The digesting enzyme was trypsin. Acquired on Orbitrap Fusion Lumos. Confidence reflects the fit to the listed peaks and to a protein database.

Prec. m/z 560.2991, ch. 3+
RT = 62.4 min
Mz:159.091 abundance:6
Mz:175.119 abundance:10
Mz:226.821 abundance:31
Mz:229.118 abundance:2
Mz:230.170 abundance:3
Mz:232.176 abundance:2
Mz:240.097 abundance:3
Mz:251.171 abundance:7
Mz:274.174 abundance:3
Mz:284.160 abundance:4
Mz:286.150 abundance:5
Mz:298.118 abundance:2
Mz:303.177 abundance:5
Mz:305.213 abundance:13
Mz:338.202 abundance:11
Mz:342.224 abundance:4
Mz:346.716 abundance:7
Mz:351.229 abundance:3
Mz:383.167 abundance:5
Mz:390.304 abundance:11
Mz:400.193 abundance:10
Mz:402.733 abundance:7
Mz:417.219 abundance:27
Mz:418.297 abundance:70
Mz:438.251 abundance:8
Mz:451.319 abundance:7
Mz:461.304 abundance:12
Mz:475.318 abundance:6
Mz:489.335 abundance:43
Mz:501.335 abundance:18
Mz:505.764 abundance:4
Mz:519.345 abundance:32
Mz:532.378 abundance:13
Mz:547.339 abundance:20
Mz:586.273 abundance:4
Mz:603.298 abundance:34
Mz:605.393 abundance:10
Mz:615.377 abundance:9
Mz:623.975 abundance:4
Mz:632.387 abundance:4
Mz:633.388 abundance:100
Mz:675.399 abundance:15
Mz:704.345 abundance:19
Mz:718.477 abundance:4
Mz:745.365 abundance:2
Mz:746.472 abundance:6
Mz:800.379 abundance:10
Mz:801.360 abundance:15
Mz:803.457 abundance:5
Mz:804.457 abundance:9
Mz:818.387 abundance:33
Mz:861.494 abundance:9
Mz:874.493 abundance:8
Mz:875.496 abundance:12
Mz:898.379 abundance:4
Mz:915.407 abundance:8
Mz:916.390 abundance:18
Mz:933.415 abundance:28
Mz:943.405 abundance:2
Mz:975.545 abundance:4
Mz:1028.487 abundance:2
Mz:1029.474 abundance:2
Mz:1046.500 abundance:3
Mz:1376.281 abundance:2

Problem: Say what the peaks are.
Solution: 159.091 is imm W; 175.119 is y1+; 229.118 is internal-ID; 286.150 is y2-NH3+; 303.177 is y2+; 305.213 is intact tag; 390.304 is a1+; 400.193 is y3-NH3+; 417.219 is y3+; 418.297 is b1+; 501.335 is b2-H2O+; 519.345 is b2+; 586.273 is y4-NH3+; 603.298 is y4+; 605.393 is a3+; 615.377 is b3-H2O+; 633.388 is b3+; 704.345 is y5+; 718.477 is a4+; 746.472 is b4+; 800.379 is y6-H2O+; 801.360 is y6-NH3+; 818.387 is y6+; 861.494 is b5+; 915.407 is y7-H2O+; 916.390 is y7-NH3+; 933.415 is y7+; 975.545 is b6+; 1028.487 is y8-H2O+; 1029.474 is y8-NH3+; 1046.500 is y8+

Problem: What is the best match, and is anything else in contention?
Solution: [TMTpro]-LTNIDNTWNQR
Reliability: 99%

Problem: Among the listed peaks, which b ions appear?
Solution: b1, b2, b3, b4, b5 and b6.

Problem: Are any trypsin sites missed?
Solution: The peptide contains none.

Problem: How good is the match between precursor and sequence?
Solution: The calculated m/z equals 560.2993; accordingly, the error equals -0.3 ppm.